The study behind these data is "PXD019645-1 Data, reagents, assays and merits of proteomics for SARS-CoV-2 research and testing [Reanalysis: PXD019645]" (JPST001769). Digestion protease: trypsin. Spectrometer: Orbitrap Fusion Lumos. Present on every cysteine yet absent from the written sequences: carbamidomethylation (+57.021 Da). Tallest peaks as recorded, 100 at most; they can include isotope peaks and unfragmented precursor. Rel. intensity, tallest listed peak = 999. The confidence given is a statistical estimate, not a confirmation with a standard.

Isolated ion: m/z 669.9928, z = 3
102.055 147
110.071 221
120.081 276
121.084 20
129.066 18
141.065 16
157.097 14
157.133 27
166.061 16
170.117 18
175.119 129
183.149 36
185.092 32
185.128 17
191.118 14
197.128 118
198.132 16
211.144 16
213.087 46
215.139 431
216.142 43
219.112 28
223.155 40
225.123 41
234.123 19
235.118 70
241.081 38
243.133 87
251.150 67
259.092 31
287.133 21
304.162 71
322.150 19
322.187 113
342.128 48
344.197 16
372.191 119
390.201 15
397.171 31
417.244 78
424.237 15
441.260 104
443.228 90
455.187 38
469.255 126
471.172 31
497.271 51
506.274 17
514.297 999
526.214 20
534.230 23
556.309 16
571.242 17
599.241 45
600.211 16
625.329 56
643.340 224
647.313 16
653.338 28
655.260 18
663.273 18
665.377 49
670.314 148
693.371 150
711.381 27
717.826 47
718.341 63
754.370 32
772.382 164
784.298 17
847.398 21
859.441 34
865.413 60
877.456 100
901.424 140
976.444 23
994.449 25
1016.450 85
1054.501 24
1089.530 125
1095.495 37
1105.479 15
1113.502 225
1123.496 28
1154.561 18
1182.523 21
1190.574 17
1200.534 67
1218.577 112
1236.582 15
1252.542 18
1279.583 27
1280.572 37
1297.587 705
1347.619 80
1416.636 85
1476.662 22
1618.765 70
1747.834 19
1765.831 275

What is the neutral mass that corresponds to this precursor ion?
Result 2006.957 Da; calc: (m/z − 1.00728) × 3.

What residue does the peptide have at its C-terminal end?
That is arginine (R).

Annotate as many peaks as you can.
175.12 → y1 +R
304.16 → y2 +E
417.24 → y3 +I
514.30 → y4 +P
643.34 → y5 +E
772.38 → y6 +E
901.42 → y7 +E
1016.45 → y8 +D
1113.50 → y9 +P
1200.53 → y10 +S
1297.59 → y11 +P
717.83 → y12++ +H
1618.77 → y14 +AL
1765.83 → y15 +F
243.13 → b2 +EL
390.20 → b3 +F
711.38 → b6 +ALH
1236.58 → b11
287.13 → y2-NH3
497.27 → y4-NH3
625.33 → y5-H2O
754.37 → y6-H2O
1095.50 → y9-H2O
1182.52 → y10-H2O
1279.58 → y11-H2O
1280.57 → y11-NH3
1416.64 → y12-H2O
1747.83 → y15-H2O
225.12 → b2-H2O
372.19 → b3-H2O
443.23 → b4-H2O
556.31 → b5-H2O
693.37 → b6-H2O
877.46 → b8-H2O
1089.53 → b10-H2O
1218.58 → b11-H2O
1347.62 → b12-H2O
1476.66 → b13-H2O
102.06 → a1
215.14 → a2
157.10 → int(PS-CO)
157.13 → int(AL-CO)
183.15 → int(PI-CO)
185.09 → int(PS)
185.13 → int(AL)
191.12 → int(FA-CO)
211.14 → int(PI)
213.09 → int(PD)
219.11 → int(FA)
223.16 → int(LH-CO)
235.12 → int(HP)
241.08 → int(EE-H2O)
251.15 → int(LH)
259.09 → int(EE)
322.15 → int(HPS)
322.19 → int(ALH)
342.13 → int(PDE)
397.17 → int(PSPD)
469.26 → int(FALH)
471.17 → int(PDEE)
526.21 → int(PSPDE)
600.21 → int(PDEEE)
110.07 → imm(H)
120.08 → imm(F)
121.08 → imm(F) isotope
216.14 → a2 isotope

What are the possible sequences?
ELFALHPSPDEEEPIER (very high)